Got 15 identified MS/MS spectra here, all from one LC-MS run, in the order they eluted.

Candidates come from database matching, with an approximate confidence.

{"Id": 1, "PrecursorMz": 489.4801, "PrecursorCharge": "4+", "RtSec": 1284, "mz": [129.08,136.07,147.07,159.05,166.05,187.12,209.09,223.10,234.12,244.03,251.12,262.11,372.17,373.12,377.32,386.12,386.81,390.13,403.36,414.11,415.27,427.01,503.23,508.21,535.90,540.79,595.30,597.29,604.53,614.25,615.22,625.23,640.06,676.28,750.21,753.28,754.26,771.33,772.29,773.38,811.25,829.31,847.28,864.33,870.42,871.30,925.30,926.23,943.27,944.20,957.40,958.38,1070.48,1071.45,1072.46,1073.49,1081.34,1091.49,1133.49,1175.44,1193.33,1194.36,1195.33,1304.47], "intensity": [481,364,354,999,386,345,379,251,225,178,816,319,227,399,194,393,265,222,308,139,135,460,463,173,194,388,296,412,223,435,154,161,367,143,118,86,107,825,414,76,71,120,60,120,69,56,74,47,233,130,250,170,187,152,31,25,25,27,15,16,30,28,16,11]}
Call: IHYNKDGSYDMQIQDK - firm
Fragment annotation: 147.07 y1, 262.11 y2, 390.13 y3, 503.23 y4, 251.12 b2, 414.11 b3, 597.29 b10(2+), 847.28 b14(2+), 129.08 y1-H2O, 244.03 y2-H2O, 372.17 y3-H2O, 373.12 y3-NH3, 234.12 b2-NH3, 753.28 b6-H2O, 754.26 b6-NH3, 377.32 b6-H2O(2+), 811.25 b7-NH3, 1175.44 b10-H2O, 223.10 a2, 386.12 a3 or b6(2+), 614.25 y5-NH3 or y15(3+), 771.33 b6 or y13(2+), 136.07 imm. Y

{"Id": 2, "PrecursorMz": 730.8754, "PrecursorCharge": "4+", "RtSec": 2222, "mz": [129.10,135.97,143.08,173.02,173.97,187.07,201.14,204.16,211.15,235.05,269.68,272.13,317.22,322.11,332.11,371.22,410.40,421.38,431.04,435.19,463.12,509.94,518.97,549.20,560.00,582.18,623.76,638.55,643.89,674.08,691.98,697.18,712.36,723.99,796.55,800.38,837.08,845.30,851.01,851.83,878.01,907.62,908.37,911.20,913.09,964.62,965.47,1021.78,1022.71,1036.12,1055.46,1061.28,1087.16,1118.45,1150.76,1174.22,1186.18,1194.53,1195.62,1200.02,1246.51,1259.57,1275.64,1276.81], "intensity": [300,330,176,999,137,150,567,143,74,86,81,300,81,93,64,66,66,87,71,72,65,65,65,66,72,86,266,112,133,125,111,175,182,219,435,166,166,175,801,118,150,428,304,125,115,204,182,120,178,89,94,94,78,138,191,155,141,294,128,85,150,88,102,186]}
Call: TVAVYSEQDTGQIHRQKADEAYLIGK - firm
Fragment annotation: 204.16 y2, 317.22 y3, 908.37 y8, 964.62 y17(2+), 1150.76 y20(2+), 1194.53 y21(2+), 796.55 y21(3+), 1275.64 y22(2+), 851.01 y22(3+), 201.14 b2, 272.13 b3, 371.22 b4, 697.18 b13(2+), 1246.51 b22(2+), 129.10 y1-H2O, 187.07 y2-NH3, 1055.46 b19-H2O(2+), 173.02 a2, 907.62 b16(2+) or y24(3+), 135.97 imm. Y

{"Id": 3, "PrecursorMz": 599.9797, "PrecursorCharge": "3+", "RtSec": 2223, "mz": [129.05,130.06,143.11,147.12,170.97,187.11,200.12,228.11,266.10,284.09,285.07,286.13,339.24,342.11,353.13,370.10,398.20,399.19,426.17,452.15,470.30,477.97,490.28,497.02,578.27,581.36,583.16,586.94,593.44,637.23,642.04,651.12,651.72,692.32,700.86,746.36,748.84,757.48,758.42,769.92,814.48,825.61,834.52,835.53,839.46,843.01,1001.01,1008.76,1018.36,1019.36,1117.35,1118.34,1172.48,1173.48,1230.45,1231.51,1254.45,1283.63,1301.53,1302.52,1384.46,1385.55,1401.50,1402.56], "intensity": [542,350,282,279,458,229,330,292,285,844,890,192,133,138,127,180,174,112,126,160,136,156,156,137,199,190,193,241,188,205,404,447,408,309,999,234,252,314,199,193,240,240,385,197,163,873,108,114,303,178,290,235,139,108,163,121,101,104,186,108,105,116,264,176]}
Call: LGNLVENNERIFDHK - firm
Fragment annotation: 147.12 y1, 284.09 y2, 200.12 y3(2+), 1172.48 y9, 586.94 y9(2+), 1301.53 y10, 651.12 y10(2+), 700.86 y11(2+), 757.48 y12(2+), 814.48 y13(2+), 843.01 y14(2+), 170.97 b2, 285.07 b3, 398.20 b4, 129.05 y1-H2O, 266.10 y2-H2O, 1173.48 y9+i, 1302.52 y10+i

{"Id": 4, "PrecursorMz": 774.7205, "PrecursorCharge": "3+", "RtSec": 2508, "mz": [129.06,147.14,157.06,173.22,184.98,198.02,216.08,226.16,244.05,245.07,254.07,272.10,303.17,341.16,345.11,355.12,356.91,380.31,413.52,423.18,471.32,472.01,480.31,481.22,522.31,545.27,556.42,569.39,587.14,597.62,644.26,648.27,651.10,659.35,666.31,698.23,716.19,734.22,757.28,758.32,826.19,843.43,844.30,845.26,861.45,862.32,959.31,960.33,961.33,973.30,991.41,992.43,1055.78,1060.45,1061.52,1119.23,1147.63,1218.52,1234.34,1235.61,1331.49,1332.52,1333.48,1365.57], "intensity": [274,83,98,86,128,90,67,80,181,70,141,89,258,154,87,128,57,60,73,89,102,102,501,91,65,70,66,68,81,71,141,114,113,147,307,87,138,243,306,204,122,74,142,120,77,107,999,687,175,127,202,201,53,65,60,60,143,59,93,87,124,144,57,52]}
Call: SLKEEGISFPSSTPQSTSNTPK - firm
Fragment annotation: 147.14 y1, 244.05 y2, 345.11 y3, 173.22 y3(2+), 734.22 y7, 862.32 y8, 959.31 y9, 480.31 y9(2+), 1060.45 y10, 1234.34 y12, 1331.49 y13, 666.31 y13(2+), 587.14 b5, 644.26 b6, 757.28 b7, 844.30 b8, 991.41 b9, 129.06 y1-H2O, 226.16 y2-H2O, 716.19 y7-H2O, 973.30 b9-H2O, 960.33 y9+i

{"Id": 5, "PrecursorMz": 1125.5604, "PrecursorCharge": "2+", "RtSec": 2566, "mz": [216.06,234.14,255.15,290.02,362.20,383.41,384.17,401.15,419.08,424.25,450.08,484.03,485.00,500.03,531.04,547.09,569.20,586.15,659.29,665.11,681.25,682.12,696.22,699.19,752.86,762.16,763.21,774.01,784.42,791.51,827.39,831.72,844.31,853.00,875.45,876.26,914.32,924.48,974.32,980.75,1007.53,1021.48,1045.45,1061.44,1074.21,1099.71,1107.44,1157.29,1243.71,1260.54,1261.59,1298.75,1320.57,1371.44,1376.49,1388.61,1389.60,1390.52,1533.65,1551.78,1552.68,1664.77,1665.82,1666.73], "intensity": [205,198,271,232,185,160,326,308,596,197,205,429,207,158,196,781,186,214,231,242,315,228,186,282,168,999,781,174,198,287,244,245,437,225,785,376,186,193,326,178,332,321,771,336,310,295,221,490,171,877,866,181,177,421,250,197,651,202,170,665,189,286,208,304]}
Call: SQGQGQLYQSQGLLSQQGQSK - firm
Fragment annotation: 234.14 y2, 362.20 y3, 419.08 y4, 547.09 y5, 762.16 y7, 875.45 y8, 1045.45 y10, 1260.54 y12, 1388.61 y13, 1551.78 y14, 1664.77 y15, 216.06 b2, 401.15 b4, 586.15 b6, 699.19 b7, 1533.65 y14-H2O, 255.15 b3-H2O, 384.17 b4-NH3, 569.20 b6-NH3, 681.25 b7-H2O, 844.31 b8-H2O, 876.26 y8+i, 1261.59 y12+i, 1552.68 y14+i, 1665.82 y15+i

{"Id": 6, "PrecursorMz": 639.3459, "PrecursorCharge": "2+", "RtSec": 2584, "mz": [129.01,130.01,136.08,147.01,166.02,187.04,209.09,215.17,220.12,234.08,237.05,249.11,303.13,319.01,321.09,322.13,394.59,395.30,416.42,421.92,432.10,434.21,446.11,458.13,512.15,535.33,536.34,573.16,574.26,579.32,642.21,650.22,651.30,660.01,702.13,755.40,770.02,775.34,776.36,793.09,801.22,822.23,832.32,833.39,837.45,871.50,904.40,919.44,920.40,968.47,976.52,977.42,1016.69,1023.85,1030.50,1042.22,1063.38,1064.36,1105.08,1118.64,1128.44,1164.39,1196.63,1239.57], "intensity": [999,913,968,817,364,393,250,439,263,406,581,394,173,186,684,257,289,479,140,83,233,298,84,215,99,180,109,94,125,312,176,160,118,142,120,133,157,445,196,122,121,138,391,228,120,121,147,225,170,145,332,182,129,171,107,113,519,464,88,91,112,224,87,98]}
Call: LTSGSGPVFISGR - firm
Fragment annotation: 319.01 y3, 432.10 y4, 579.32 y5, 775.34 y7, 832.32 y8, 919.44 y9, 976.52 y10, 1063.38 y11, 1164.39 y12, 215.17 b2, 446.11 b5, 187.04 a2, 776.36 y7+i, 833.39 y8+i, 920.40 y9+i, 977.42 y10+i

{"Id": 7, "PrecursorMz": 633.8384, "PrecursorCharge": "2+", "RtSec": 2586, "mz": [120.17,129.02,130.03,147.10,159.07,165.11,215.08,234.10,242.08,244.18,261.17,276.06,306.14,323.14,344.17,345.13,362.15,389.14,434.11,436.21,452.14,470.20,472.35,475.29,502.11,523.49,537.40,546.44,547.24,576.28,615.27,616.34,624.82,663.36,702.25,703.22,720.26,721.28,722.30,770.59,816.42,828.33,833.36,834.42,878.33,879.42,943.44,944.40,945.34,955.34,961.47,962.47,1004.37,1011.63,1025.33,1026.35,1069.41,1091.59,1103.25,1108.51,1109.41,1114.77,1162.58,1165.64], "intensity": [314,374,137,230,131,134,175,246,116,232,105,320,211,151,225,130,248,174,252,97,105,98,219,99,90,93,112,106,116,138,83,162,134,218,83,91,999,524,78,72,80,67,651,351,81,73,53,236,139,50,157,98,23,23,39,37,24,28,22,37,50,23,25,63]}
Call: TGFQLGSTIQSK - firm
Fragment annotation: 147.10 y1, 234.10 y2, 362.15 y3, 475.29 y4, 576.28 y5, 663.36 y6, 720.26 y7, 833.36 y8, 961.47 y9, 1108.51 y10, 1165.64 y11, 159.07 b2, 306.14 b3, 434.11 b4, 547.24 b5, 129.02 y1-H2O, 344.17 y3-H2O, 816.42 y8-NH3, 943.44 y9-H2O, 472.35 y9-H2O(2+), 1091.59 y10-NH3, 624.82 prec-H2O(2+), 120.17 imm. F, 721.28 y7+i, 834.42 y8+i, 962.47 y9+i

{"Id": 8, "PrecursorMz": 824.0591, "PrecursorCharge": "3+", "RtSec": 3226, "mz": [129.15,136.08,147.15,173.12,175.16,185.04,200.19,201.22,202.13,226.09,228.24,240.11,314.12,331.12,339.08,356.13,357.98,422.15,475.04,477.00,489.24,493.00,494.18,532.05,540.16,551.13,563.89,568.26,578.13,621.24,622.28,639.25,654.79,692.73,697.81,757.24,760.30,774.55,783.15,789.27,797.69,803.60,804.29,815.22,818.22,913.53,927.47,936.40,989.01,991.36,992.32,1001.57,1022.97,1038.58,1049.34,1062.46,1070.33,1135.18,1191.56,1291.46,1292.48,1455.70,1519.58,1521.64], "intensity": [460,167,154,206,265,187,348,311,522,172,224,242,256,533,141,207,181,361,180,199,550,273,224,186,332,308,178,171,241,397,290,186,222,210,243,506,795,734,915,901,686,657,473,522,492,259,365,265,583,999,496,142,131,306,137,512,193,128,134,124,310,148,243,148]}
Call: SNEYSIEKPMEILDQDKQM(ox)R - firm
Fragment annotation: 175.16 y1, 578.13 y4, 936.40 y7, 1049.34 y8, 475.04 y11(3+), 1519.58 y12, 760.30 y12(2+), 989.01 y16(2+), 1070.33 y17(2+), 1135.18 y18(2+), 757.24 y18(3+), 202.13 b2, 331.12 b3, 654.79 b11(2+), 185.04 b2-NH3, 314.12 b3-NH3, 1291.46 y10 or b11-NH3, 818.22 prec-H2O(3+), 136.08 imm. Y

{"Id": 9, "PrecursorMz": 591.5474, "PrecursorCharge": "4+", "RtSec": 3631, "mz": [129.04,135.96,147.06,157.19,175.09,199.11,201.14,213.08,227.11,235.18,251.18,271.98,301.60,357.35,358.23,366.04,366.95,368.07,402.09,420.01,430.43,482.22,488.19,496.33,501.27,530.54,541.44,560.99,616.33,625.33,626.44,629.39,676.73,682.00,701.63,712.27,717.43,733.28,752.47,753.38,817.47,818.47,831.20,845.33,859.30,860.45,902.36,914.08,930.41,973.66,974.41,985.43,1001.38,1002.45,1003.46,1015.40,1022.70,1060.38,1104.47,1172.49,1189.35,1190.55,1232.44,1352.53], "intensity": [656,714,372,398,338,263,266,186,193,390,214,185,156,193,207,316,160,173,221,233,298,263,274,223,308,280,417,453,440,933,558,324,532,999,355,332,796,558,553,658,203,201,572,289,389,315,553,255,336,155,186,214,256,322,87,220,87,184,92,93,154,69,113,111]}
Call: YVRPLTEAAIEEMERDGVER - firm
Fragment annotation: 175.09 y1, 560.99 y9(2+), 625.33 y10(2+), 682.00 y11(2+), 717.43 y12(2+), 629.39 b5, 859.30 b7, 430.43 b7(2+), 930.41 b8, 1001.38 b9, 501.27 b9(2+), 752.47 b13(2+), 157.19 y1-H2O, 974.41 y8-NH3, 1232.44 y10-NH3, 402.09 b3-NH3, 235.18 a2, 488.19 a4, 366.04 b6(2+) or y6(2+), 496.33 y8(2+) or y13-H2O(3+), 135.96 imm. Y

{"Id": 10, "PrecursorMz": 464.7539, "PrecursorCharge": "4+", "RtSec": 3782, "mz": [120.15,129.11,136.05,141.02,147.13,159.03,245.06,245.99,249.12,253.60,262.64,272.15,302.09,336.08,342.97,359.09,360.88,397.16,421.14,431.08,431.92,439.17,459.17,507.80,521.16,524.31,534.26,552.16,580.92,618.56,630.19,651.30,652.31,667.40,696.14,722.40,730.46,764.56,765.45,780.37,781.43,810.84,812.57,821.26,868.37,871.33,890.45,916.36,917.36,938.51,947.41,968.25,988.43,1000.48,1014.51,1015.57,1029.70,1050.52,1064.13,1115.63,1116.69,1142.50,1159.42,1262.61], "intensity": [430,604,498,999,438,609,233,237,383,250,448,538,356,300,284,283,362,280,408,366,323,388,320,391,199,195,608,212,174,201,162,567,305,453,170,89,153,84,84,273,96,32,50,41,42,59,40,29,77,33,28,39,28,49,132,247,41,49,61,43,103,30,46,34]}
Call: IWPGTWTPHIGNVHLK - firm
Fragment annotation: 147.13 y1, 667.40 y6, 780.37 y7, 917.36 y8, 459.17 y8(2+), 1014.51 y9, 507.80 y9(2+), 1115.63 y10, 651.30 y11(2+), 129.11 y1-H2O, 272.15 a2, 397.16 y3 or b3, 730.46 b13(2+) or y13(2+), 159.03 imm. W, 781.43 y7+i

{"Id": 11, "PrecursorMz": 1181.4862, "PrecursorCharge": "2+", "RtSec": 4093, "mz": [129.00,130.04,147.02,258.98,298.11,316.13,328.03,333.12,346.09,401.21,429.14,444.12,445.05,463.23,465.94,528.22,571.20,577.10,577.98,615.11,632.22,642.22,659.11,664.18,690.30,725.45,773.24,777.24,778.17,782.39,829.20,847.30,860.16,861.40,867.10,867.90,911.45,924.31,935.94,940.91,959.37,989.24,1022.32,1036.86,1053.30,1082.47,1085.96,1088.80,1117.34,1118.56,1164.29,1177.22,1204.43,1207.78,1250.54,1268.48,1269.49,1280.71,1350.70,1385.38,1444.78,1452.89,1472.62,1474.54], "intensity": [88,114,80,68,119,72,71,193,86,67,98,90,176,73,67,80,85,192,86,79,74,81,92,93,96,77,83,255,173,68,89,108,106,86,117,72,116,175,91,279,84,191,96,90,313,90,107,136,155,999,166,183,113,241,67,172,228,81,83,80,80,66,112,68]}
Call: VSEETNDDGFSQEM(ox)SLDEWK - firm
Fragment annotation: 147.02 y1, 333.12 y2, 577.10 y4, 690.30 y5, 777.24 y6, 924.31 y7, 1053.30 y8, 1268.48 y10, 1472.62 y12, 959.37 y16(2+), 1088.80 y18(2+), 445.05 b4, 129.00 y1-H2O, 130.04 y1-NH3, 444.12 y3-H2O, 1250.54 y10-H2O, 298.11 b3-H2O, 528.22 b5-H2O, 642.22 b6-H2O, 1164.29 b11-NH3, 632.22 a6, 577.98 y4+i

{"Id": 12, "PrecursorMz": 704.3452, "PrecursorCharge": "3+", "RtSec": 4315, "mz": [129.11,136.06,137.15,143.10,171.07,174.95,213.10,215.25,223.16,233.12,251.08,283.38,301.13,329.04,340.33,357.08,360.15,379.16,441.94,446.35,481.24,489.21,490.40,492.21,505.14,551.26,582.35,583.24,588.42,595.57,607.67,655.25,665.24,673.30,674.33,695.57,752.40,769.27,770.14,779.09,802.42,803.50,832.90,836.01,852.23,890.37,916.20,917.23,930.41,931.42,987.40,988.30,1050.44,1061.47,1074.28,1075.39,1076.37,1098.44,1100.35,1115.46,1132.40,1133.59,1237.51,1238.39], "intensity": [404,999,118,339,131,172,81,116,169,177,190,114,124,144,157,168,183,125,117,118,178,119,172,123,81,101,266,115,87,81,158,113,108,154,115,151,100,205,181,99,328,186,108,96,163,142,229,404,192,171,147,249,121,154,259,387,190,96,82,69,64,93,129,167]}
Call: PSATPGAPAASAAMQEALEGAGR - good
Fragment annotation: 174.95 y1, 360.15 y4, 489.21 y5, 673.30 y7, 802.42 y8, 930.41 y9, 1061.47 y10, 1132.40 y11, 357.08 b4, 490.40 b12(2+), 1050.44 b13, 1115.46 y11-NH3, 890.37 b11-H2O, 481.24 b12-H2O(2+), 582.35 b7 or b14-H2O(2+), 655.25 b15(2+) or y7-H2O, 803.50 y8+i

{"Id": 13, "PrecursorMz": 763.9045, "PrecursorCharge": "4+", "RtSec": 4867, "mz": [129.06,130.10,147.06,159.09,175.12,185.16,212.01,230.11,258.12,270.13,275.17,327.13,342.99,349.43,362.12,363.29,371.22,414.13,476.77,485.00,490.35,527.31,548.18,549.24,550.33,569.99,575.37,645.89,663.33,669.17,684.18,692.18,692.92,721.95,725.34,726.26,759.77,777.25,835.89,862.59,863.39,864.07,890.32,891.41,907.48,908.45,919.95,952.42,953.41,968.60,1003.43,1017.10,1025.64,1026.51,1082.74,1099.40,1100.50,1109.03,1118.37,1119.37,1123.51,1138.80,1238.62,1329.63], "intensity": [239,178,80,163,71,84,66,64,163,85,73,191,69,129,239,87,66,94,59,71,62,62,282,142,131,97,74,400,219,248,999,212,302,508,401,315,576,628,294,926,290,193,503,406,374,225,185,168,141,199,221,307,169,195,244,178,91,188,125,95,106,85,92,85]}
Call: VDRLAGIINFQRPKDPNDLLNDWSQK - firm
Fragment annotation: 147.06 y1, 275.17 y2, 362.12 y3, 548.18 y4, 663.33 y5, 777.25 y6, 890.32 y7, 1003.43 y8, 1118.37 y9, 1329.63 y11, 371.22 b3, 725.34 b7, 952.42 b9, 476.77 b9(2+), 862.59 b15(2+), 575.37 b15(3+), 645.89 b17(3+), 1025.64 b18(2+), 684.18 b18(3+), 721.95 b19(3+), 1138.80 b20(2+), 129.06 y1-H2O, 258.12 y2-NH3, 342.99 a3, 527.31 a5, 835.89 y14(2+) or b22(3+), 159.09 imm. W, 1119.37 y9+i

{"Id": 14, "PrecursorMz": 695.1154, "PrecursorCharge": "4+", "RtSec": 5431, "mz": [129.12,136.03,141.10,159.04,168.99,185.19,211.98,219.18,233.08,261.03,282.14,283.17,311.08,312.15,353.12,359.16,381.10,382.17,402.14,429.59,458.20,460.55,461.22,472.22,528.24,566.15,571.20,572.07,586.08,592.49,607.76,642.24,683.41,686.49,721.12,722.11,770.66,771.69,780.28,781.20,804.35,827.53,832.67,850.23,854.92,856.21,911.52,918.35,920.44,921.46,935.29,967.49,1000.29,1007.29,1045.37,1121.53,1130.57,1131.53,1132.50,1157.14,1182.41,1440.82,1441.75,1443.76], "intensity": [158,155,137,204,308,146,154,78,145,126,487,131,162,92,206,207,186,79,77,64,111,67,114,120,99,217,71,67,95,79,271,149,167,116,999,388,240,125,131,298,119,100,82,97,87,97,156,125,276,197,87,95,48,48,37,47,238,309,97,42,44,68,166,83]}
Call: KPLLNSGAWFDAIENDNLHAIVPSR - good
Fragment annotation: 359.16 y3, 458.20 y4, 571.20 y5, 642.24 y6, 1121.53 y10, 832.67 y15(2+), 566.15 b5, 781.20 b8, 967.49 b9, 1000.29 b18(2+), 311.08 a3, 159.04 imm. W

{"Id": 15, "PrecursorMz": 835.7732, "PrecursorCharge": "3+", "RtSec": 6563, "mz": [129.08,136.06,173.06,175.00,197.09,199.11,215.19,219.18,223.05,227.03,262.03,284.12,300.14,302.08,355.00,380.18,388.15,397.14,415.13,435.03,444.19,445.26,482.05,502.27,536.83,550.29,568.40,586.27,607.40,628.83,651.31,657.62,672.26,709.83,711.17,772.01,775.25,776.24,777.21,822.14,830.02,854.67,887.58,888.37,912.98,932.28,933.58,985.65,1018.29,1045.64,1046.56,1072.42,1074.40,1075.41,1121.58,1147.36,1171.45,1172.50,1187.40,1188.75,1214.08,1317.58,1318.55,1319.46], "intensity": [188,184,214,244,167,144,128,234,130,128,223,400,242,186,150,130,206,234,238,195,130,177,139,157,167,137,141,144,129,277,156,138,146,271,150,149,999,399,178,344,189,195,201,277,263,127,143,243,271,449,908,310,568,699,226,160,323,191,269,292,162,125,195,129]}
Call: (ac)-ATSISTQRGQVFIGELPQDFLR - firm
Fragment annotation: 175.00 y1, 550.29 y4, 775.25 y6, 388.15 y6(2+), 888.37 y7, 1074.40 y9, 1045.64 y18(2+), 302.08 b3, 415.13 b4, 502.27 b5, 444.19 b8(2+), 1072.42 b10, 536.83 b10(2+), 1171.45 b11, 586.27 b11(2+), 1318.55 b12, 1317.58 y11-NH3, 397.14 b4-H2O, 776.24 y6+i, 1172.50 b11+i, 1319.46 b12+i

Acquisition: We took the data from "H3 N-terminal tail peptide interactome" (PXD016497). Source organism: Xenopus laevis. Recorded for this sample: material: egg extract; extract: biotinylated H3.3 N-terminal tail peptide pull-down, streptavidin beads. The protease here was trypsin. The fragmentation method was HCD, and the measurements were made on Orbitrap Fusion. The fragment scans are low resolution (about ±0.5 m/z).